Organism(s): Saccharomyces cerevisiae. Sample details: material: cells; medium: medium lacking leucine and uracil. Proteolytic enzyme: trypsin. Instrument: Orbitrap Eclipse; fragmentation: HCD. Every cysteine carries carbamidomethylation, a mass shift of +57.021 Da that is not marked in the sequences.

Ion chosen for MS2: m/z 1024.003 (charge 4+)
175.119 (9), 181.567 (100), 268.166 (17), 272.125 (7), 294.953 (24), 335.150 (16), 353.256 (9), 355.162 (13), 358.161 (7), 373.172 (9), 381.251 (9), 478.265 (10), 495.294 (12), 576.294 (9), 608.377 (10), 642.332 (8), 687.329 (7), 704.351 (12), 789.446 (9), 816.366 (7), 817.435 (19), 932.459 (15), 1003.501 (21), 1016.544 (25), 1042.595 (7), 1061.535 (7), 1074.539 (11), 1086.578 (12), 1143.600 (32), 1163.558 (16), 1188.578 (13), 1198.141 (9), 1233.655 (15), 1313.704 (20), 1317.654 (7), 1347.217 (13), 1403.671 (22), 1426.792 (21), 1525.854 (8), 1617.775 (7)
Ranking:
1. DGVTIEFSTNVK(ac)DEIVLSGNSVEDVSQNAADLQQICR (confidence 90%)
Modifications: acetylation on K12
Chemical formula: C171H278N48O66S
Theoretical neutral mass: 4091.9593 Da
Cleavages seen: 14 of 36
Observed mass: 4091.983 Da
Stretches of unproven order: D1-V3, I5-V11, K12-E23, D24-V25, S26-Q27, Q34-I35
Interpreted peaks:
175.119 9 y1
181.567 100 unassigned
268.166 17 unassigned
272.125 7 b3
294.953 24 unassigned
335.150 16 y2
353.256 9 unassigned
355.162 13 b4-H2O
358.161 7 internal DEI
373.172 9 b4
381.251 9 unassigned
478.265 10 unassigned
495.294 12 unassigned
576.294 9 y4
608.377 10 unassigned
642.332 8 unassigned
687.329 7 y5-NH3
704.351 12 y5
789.446 9 unassigned
816.366 7 unassigned
817.435 19 y6
932.459 15 y7
1003.501 21 y8
1016.544 25 unassigned
1042.595 7 unassigned
1061.535 7 unassigned
1074.539 11 y9
1086.578 12 unassigned
1143.600 32 unassigned
1163.558 16 b11
1188.578 13 y10
1198.141 9 unassigned
1233.655 15 unassigned
1313.704 20 unassigned
1317.654 7 unassigned
1347.217 13 unassigned
1403.671 22 y12
1426.792 21 unassigned
1525.854 8 unassigned
1617.775 7 y14